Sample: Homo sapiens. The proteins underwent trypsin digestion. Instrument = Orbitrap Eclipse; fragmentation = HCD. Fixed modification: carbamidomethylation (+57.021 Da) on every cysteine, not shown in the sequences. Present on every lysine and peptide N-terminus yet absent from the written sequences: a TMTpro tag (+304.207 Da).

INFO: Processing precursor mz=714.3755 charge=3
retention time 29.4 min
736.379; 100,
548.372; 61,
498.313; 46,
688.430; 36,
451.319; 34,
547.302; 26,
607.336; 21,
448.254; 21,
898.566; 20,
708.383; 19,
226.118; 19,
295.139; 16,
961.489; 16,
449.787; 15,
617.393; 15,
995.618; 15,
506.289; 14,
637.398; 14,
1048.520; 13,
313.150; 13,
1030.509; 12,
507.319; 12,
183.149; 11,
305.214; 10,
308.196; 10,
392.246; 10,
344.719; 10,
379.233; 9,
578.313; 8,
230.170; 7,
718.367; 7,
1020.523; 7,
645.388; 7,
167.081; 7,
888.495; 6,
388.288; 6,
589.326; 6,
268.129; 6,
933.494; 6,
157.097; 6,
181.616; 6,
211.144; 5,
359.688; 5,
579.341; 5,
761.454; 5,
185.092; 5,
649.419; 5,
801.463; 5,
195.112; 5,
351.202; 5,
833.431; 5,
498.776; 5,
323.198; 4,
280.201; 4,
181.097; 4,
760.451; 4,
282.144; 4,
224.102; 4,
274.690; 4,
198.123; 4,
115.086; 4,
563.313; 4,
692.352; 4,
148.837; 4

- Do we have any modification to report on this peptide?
  Yes (phosphorylation on S12).

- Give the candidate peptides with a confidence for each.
  SNTEPQSPPIAS[+79.9663]PK - 0.99

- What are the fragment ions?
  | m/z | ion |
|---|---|
| 157.097 | int(SP-CO) |
| 167.081 | int(SP-H2O) |
| 183.149 | int(PI-CO) |
| 185.092 | int(SP) |
| 195.112 | int(PP) |
| 198.123 | int(PQ-CO) |
| 211.144 | int(PI) |
| 226.118 | int(PQ) |
| 274.690 | y2^2 |
| 282.144 | int(SPP) |
| 295.139 | int(PQS-H2O) |
| 305.214 | cleaved tag |
| 308.196 | int(PPI) |
| 313.150 | int(PQS) |
| 344.719 | y4-H3PO4^2 |
| 379.233 | int(PPIA) |
| 392.246 | b1 |
| 449.787 | y6-H3PO4^2 |
| 451.319 | y1 |
| 498.313 | y7-H3PO4^2 |
| 498.776 | y6^2 |
| 506.289 | b2 |
| 547.302 | y7^2 |
| 548.372 | y2 |
| 579.341 | a3 |
| 589.326 | b3-H2O |
| 607.336 | b3 |
| 617.393 | y3-H3PO4 |
| 688.430 | y4-H3PO4 |
| 708.383 | a4 |
| 718.367 | b4-H2O |
| 736.379 | b4 |
| 833.431 | b5 |
| 898.566 | y6-H3PO4 |
| 933.494 | a6 |
| 961.489 | b6 |
| 995.618 | y7-H3PO4 |
| 1020.523 | a7 |
| 1030.509 | b7-H2O |
| 1048.520 | b7 |

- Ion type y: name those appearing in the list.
  y1, y2, y6 and y7.

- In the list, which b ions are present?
  b1, b2, b3, b4, b5, b6 and b7.